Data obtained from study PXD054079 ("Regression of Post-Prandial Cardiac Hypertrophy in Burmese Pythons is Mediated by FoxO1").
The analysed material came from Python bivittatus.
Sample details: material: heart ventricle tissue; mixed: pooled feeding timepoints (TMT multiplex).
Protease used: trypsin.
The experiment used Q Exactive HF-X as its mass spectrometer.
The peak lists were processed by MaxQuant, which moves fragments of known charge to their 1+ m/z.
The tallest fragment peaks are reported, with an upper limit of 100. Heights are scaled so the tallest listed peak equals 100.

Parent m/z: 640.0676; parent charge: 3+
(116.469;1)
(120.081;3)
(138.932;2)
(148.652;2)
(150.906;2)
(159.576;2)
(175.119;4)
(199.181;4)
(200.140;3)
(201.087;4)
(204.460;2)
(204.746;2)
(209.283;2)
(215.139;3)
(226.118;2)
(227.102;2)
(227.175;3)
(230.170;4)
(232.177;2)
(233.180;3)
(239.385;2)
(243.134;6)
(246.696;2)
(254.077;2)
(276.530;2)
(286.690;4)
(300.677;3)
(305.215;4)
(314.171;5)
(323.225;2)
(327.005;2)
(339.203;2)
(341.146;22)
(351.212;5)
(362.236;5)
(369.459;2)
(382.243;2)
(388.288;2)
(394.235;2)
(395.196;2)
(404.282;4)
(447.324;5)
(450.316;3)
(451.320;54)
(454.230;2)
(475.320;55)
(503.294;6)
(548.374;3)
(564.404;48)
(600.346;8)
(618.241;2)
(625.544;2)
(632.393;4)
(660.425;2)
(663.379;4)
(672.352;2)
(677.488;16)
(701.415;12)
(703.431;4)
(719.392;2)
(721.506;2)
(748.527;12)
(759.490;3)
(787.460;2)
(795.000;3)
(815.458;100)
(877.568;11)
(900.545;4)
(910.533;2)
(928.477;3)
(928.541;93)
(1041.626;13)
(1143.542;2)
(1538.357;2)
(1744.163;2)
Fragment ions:
- 815.46: b5+
- 928.54: b6+
- 475.32: b2+
- 451.32: y1+
- 564.40: y2+
- 341.15: int(PEN)
- 677.49: y3+
- 1041.63: b7+
- 701.42: b4+
- 748.53: y4+
- 877.57: y5+
- 243.13: int(IE)
- 447.32: a2+
- 314.17: int(IEA)
- 362.24: b1+
- 900.55: a6+
- 199.18: int(LI-CO)
- 305.22: cleaved tag
- 201.09: int(EA)
- 227.18: int(LI)
- 215.14: int(IE-CO)
- 910.53: b6-H2O+
- 454.23: int(IPEN)
- 787.46: a5+
- 227.10: int(PE)
Leading candidate: [TMTpro]-GIPENLIEALLK[TMTpro]
Conf.: 99%
Elemental formula: C76[13C]14H154N16[15N]4O24 | Monoisotopic mass: 1917.1796 Da | Error: +0.7 ppm | Protein match: Succinyl-CoA:3-ketoacid-coenzyme A transferase (OXCT1, A0A9F2KWL1) | Taxon: Python bivittatus | Neutral mass: 1917.181 Da | Cleavage: one end was not made by the enzyme | Stretches of unproven order: P3-E4